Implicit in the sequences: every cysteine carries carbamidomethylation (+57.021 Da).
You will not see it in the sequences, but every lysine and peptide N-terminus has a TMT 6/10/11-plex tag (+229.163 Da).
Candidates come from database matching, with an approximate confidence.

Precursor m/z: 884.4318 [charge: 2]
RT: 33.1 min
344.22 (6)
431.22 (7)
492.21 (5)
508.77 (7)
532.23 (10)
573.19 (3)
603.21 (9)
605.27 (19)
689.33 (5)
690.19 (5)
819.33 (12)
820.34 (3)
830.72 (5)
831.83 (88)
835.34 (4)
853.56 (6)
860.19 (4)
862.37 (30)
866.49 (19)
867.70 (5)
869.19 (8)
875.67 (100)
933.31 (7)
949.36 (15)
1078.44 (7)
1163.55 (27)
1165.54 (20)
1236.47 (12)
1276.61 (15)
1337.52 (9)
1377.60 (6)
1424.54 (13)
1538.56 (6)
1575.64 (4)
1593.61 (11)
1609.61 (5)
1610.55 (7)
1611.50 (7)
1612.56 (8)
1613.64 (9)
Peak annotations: y4+ = 492.21 | y5+ = 605.27 | y7+ = 835.34 | y8+ = 949.36 | y9+ = 1078.44 | y10+ = 1165.54 | y11+ = 1236.47 | y12+ = 1337.52 | y13+ = 1424.54 | b1+ = 344.22 | b2+ = 431.22 | b3+ = 532.23 | b4+ = 603.21 | b6+ = 819.33 | b7+ = 933.31 | b9+ = 1163.55 | b10+ = 1276.61 | b11+ = 1377.60 | b13+ = 1593.61 | b13-H2O+ = 1575.64 | precursor-H2O++ = 875.67 | b6+ 13C = 820.34
Plausible peptides:
1. NSTASENTEITSER	confident
Precursor mass error: +0.3 ppm
Share of listed intensity explained: 59%
Source protein: Remodeling and spacing factor 1 (Rsf1, E9PWW9)
Order not fixed by the main ion series: T8-E9, S12-E13

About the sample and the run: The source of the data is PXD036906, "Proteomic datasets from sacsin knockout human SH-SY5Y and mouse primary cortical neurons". Source species: Mus musculus. For digestion, trypsin was used. Fragmented by CID. Expect fragment mass errors of up to 0.5 m/z.